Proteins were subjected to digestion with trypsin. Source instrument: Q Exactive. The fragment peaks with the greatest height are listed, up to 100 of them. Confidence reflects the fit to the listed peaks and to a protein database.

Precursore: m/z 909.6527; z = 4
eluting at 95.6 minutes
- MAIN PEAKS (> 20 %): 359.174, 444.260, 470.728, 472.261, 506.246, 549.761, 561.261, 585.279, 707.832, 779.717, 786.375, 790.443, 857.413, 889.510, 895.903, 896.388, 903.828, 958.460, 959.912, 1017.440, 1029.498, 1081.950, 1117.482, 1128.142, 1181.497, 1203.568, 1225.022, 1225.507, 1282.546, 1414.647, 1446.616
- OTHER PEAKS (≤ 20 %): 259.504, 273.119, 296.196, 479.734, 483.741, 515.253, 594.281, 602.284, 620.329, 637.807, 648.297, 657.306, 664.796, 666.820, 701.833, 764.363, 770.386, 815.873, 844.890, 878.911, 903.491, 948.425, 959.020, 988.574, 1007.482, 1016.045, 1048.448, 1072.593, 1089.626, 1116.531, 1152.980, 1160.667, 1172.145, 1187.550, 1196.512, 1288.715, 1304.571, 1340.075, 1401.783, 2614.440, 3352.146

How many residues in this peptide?
A total of 37 residues.

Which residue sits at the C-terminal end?
Lysine, symbol K.

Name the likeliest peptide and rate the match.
{"SSERTPGAATASASGAAEDGACGCLPNPGTFEECHRK": 0.99}

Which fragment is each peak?
959.912: y18(2+)
1414.647: y12
1117.482: y21(2+)
895.903: y16(2+)
1017.440: y19(2+)
1203.568: y10
1181.497: y23(2+)
1225.022: y24(2+)
857.413: b9
470.728: b10-H2O(2+)
1081.950: y20(2+)
786.375: b8
506.246: b11-H2O(2+)
707.832: y12(2+)
549.761: b12-H2O(2+)
958.460: b10
561.261: b5
585.279: b13-H2O(2+)
1029.498: b11
479.734: b10(2+)
657.306: b15-H2O(2+)
1152.980: y22(2+)
701.833: b16(2+)
948.425: y7
1116.531: b12
1187.550: b13
602.284: y10(2+)
815.873: y14(2+)
515.253: b11(2+)
764.363: y13(2+)
637.807: b14(2+)
594.281: b13(2+)

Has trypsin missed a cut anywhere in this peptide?
The sequence shows 2: after R4 and R36.

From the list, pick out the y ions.
y7, y10, y12, y13, y14, y16, y18, y19, y20, y21, y22, y23 and y24.

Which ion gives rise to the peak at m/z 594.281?
At m/z 594.281: b13(2+), corresponding to the first 13 residues (SSERTPGAATASA), charge 2+.

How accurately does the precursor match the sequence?
The error is -0.5 ppm relative to the theoretical m/z of 909.6531.